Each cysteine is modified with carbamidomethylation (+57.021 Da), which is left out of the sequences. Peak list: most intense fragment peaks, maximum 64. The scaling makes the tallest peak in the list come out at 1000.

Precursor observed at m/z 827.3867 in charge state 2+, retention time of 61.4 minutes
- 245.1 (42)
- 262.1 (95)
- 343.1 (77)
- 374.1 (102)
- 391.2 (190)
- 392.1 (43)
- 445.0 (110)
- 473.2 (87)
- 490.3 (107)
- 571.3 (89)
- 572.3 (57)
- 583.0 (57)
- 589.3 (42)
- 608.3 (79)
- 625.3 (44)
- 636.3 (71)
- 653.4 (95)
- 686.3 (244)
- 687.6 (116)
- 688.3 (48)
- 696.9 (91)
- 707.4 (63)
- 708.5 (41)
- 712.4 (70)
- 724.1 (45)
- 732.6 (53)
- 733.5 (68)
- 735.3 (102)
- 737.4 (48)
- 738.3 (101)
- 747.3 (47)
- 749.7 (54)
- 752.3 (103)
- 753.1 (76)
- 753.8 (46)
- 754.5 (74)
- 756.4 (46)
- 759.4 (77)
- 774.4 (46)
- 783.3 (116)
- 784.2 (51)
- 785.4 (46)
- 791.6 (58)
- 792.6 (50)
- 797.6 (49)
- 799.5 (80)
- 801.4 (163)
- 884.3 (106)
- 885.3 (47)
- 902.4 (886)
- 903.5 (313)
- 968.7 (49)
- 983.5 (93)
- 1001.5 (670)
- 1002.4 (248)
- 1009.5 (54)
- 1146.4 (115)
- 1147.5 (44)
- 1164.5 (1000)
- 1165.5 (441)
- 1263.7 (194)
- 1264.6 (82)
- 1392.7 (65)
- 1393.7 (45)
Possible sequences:
* FNEVYVTDDMVGHK | very strong, 99%
Molecular formula: C73H108N18O24S
Calculated mass: 1652.7505 Da
Error: +5.1 ppm
Intensity explained: 74%
Cleavages seen: 8 of 13
Protein: Small ribosomal subunit protein uS19 (rpsS, Q601L1)
Position in protein: 57-70
Protein's organism: Mesomycoplasma hyopneumoniae
Neutral mass: 1652.759 Da
Order not shown by the fragments: F1-N2, M10-K14
Peak assignments:
- 245.1: b2-NH3
- 262.1: b2
- 374.1: b3-NH3
- 391.2: b3
- 392.1: b3 isotope
- 473.2: b4-NH3
- 490.3: b4
- 571.3: y5
- 625.3: a5
- 636.3: b5-NH3
- 653.4: b5
- 686.3: y6
- 696.9: y12++
- 735.3: b6-NH3
- 752.3: b6
- 783.3: y7-H2O
- 784.2: y7-H2O isotope
- 801.4: y7
- 884.3: y8-H2O
- 902.4: y8
- 903.5: y8 isotope
- 983.5: y9-H2O
- 1001.5: y9
- 1002.4: y9 isotope
- 1164.5: y10
- 1165.5: y10 isotope
- 1263.7: y11
- 1264.6: y11 isotope
- 1392.7: y12
- 1393.7: y12 isotope

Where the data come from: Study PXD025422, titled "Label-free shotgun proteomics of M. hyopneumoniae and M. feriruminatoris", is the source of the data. Organisms in this study: Mesomycoplasma hyopneumoniae 232 and Mycoplasma feriruminatoris. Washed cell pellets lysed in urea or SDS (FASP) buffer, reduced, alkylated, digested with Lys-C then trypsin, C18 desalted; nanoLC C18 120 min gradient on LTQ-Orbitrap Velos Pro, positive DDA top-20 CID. The sample: strain: 232; material: cells; medium: Hayflick medium without glucose with 0.5% sodium pyruvate; time: 48 h growth. Digested with trypsin. Setup: LTQ Orbitrap Velos, CID. Expect fragment mass errors of up to 0.5 m/z.